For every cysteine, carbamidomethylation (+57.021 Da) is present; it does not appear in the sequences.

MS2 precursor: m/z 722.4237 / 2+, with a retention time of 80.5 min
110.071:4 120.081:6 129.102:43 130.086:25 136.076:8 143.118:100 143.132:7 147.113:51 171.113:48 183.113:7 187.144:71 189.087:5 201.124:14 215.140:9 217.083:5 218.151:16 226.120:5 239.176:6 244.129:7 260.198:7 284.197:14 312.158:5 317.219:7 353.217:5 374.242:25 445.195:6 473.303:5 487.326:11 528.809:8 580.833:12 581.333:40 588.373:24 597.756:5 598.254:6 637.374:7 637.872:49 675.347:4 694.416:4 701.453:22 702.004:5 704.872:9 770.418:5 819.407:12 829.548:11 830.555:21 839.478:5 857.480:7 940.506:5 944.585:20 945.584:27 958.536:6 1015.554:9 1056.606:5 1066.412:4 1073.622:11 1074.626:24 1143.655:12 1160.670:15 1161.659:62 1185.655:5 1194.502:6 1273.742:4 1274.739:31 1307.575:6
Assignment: GILSEDKLTIGGIK [secure]
Monoisotopic mass: 1442.8344 Da | Bonds covered: 12 of 13 | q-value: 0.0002 | Source protein: Napsin-A (NAPSA, O96009) | Species: Homo sapiens | Measured neutral mass: 1442.833 Da | Order not shown by the fragments: G1-I2
Explained peaks: y1 (147.113), y2 (260.198), y3 (317.219), y4 (374.242), y5 (487.326), y6 (588.373), y7 (701.453), y8 (829.548), y9 (944.585), y10 (1073.622), y11 (1160.670), y11^2 (580.833), y12 (1273.742), y12^2 (637.374), b2 (171.113), b3 (284.197), y1-H2O (129.102), y1-NH3 (130.086), y10-NH3 (1056.606), y10-NH3^2 (528.809), b4-H2O (353.217), b9-NH3 (940.506), a2 (143.118), int(LS-H2O) (183.113), int(LT-CO) (187.144), int(SE-CO) (189.087), int(LS) (201.124), int(LT) (215.140), int(SE) (217.083), int(DK) (244.129), int(LSED) (445.195)

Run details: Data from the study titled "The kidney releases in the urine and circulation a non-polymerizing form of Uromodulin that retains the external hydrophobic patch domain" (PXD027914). Sample species: Homo sapiens. The sample: material: urine; method: Orbitrap Exploris 480, FAIMS 3 compensation voltages, 180 min gradient. Protease for the digest: trypsin. The technique used to fragment the peptides was HCD.